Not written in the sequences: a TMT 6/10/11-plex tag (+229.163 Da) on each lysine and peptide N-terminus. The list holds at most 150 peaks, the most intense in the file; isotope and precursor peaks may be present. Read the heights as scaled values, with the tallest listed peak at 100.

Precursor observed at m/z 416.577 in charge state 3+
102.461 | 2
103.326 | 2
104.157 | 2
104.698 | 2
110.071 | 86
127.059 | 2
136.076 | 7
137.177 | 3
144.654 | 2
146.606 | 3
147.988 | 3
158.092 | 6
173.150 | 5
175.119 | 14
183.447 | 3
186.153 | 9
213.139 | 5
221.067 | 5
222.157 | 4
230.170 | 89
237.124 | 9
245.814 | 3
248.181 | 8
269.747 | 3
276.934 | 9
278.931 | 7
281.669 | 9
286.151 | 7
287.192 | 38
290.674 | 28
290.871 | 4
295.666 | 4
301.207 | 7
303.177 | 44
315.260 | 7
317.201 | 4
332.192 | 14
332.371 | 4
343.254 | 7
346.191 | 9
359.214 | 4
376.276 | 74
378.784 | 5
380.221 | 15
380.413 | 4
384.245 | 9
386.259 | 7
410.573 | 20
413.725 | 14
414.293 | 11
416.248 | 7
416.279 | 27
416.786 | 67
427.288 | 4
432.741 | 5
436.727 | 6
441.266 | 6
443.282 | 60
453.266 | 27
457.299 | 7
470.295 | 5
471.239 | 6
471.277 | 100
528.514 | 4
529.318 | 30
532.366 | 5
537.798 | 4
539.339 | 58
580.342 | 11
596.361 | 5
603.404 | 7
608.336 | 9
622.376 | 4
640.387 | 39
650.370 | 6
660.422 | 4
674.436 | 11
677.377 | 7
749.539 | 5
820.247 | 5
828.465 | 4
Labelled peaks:
ion	m/z
y1	376.276
y2	539.339
y3	640.387
y5++	432.741
b1	287.192
b2	384.245
b3	471.277
b4	608.336
b6++	436.727
y3-H2O	622.376
y4-H2O++	380.221
b3-H2O	453.266
b4-H2O++	295.666
b5-H2O++	346.191
a3	443.282
a4	580.342
precursor-H2O+++	410.573
imm. H	110.071
imm. Y	136.076
cleaved tag	230.170
Sequences that fit: {"GPSHTYK": 0.99}
Mods: only the fixed ones
Intensity explained: 56%
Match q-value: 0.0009
From protein: Fibronectin type III domain-containing protein 3B (FNDC3B, A0A8C0PJR3)
Order not shown by the fragments: none

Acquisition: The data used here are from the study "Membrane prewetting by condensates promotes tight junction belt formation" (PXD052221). Sample organism: Canis lupus familiaris. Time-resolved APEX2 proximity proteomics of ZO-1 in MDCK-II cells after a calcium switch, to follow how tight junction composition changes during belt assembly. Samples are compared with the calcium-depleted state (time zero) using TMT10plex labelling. The proteins had been digested by trypsin. The measurements were made on Orbitrap Fusion Lumos.